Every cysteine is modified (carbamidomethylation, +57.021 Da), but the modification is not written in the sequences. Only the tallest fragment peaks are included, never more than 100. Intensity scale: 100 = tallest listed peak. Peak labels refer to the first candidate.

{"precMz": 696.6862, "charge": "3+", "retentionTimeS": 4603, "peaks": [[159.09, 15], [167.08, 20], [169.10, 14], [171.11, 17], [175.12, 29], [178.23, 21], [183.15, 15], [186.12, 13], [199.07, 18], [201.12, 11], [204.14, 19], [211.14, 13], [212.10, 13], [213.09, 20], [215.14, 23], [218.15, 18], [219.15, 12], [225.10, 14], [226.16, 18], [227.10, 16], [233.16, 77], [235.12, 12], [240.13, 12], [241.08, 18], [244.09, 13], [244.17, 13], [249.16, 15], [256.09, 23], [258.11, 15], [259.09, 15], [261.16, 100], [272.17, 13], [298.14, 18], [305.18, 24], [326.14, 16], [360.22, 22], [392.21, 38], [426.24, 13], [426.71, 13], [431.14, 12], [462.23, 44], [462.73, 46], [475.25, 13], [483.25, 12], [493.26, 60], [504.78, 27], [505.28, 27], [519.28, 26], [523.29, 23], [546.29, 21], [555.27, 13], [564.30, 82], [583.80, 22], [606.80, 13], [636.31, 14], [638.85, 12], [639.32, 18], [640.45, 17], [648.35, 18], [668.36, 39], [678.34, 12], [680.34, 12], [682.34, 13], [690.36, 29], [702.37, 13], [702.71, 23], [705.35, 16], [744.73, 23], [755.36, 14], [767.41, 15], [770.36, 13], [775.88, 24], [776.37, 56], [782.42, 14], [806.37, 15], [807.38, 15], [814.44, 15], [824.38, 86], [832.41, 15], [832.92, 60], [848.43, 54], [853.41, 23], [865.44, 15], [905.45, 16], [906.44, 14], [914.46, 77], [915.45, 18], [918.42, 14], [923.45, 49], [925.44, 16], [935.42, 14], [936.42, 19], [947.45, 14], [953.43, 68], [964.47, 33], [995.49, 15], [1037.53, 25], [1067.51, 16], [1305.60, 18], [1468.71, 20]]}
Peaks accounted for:
  204.14 y2
  360.22 y4
  523.29 y5
  690.36 y12(2+)
  776.37 y14(2+)
  832.92 y15(2+)
  261.16 b2
  824.38 b7
  914.46 b15(2+)
  806.37 b7-18
  905.45 b15-18(2+)
  233.16 a2
First choice: FLYLGDDRN(deam)IEEVYVGGK, probability 85%
Mods: deamidation on N9
Molecular formula: C95H142N22O31
Theoretical neutral mass: 2087.0211 Da
Share of listed intensity explained: 24%
Backbone bonds with an ion: 9 of 17
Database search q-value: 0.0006
Protein: Guanine deaminase (Gda, Q9R111)
Species: Mus musculus
Observed mass: 2087.037 Da
Residues the ladder does not order: F1-L2, G5-D6, R8-V13, G17-K18

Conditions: The material is from Mus musculus. Conditions of this sample: strain: C57; material: sensorimotor cortex homogenate; treatment: monomeric alpha-synuclein (control); time: 3 months post-injection; extract: phosphopeptide enrichment (PolyMAC). The protease used was trypsin. Which instrument and fragmentation? Orbitrap Fusion Lumos and HCD.